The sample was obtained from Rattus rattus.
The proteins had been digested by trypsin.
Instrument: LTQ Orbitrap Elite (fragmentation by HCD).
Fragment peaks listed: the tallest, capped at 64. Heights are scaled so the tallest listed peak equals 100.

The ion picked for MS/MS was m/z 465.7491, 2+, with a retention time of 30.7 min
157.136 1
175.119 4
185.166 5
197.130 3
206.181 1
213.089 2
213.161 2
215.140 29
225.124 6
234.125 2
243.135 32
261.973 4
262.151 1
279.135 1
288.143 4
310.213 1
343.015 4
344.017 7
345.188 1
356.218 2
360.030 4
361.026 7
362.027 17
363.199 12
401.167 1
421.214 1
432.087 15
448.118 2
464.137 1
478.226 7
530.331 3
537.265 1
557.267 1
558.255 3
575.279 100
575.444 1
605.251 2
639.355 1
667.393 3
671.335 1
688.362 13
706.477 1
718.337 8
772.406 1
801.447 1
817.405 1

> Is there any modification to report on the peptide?
No, there is none to report.

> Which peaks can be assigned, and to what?
y_5+	575.279
b_2+	243.135
a_2+	215.140
y_6+	688.362
y_3+	363.199
y_4+	478.226
b_2-H2O+	225.124
y_1+	175.119
y_5++	288.143
y_5-NH3+	558.255
b_3+	356.218
int PD	213.089
y_5-H2O++	279.135
y_5-H2O+	557.267
y_2+	262.151
int PDTS	401.167
y_7+	801.447
y_6-NH3+	671.335
y_3-H2O+	345.188

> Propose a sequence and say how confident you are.
1) ELLPDTSR (99%)

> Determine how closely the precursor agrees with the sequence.
Theory gives m/z 465.7482; the error is then +2.0 ppm.

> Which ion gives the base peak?
Ion: y_5+. m/z: 575.279. Corresponds to the last 5 residues (PDTSR), charge 1+.

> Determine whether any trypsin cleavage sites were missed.
There are none.

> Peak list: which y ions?
y1, y2, y3, y4, y5, y6 and y7.